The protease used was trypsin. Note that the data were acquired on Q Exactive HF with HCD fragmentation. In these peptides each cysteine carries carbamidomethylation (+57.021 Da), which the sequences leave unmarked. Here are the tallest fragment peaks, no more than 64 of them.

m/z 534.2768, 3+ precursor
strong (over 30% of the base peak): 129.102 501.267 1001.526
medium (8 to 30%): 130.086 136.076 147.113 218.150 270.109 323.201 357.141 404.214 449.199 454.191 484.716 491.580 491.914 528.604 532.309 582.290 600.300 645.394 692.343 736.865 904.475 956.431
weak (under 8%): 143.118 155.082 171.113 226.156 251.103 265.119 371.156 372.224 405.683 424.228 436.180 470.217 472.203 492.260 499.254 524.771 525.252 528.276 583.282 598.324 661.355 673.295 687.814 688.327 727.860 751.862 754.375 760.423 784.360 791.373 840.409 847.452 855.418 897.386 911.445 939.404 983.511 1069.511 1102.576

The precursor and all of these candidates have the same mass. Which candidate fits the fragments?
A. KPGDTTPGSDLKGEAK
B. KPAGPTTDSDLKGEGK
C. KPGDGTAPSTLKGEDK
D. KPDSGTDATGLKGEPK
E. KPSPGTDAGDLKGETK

KPGDTTPGSDLKGEAK, labeled A. b and y ion matches: 22 for A, 7 for B, 5 for C, 5 for D and 8 for E.

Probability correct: 0.99
Fragment matches:
129.102  y1-H2O
130.086  y1-NH3
147.113  y1
155.082  internal PG
218.150  y2
226.156  b2
270.109  internal PGD
323.201  y6^2
357.141  internal PGSD
371.156  internal PGDT
404.214  y4
424.228  y8^2
472.203  internal PGDTT
491.580  y15^3
491.914  y15^3 isotope
492.260  y10-H2O^2
499.254  b5
501.267  y10^2
528.276  precursor-H2O^3
528.604  precursor-NH3^3
532.309  y5
582.290  b6-H2O
598.324  internal PGSDLK
600.300  b6
645.394  y6
692.343  b14^2
727.860  b15^2
736.865  y15^2
754.375  b8
760.423  y7
847.452  y8
904.475  y9
939.404  b10-NH3
956.431  b10
983.511  y10-H2O
1001.526  y10
1069.511  b11
1102.576  y11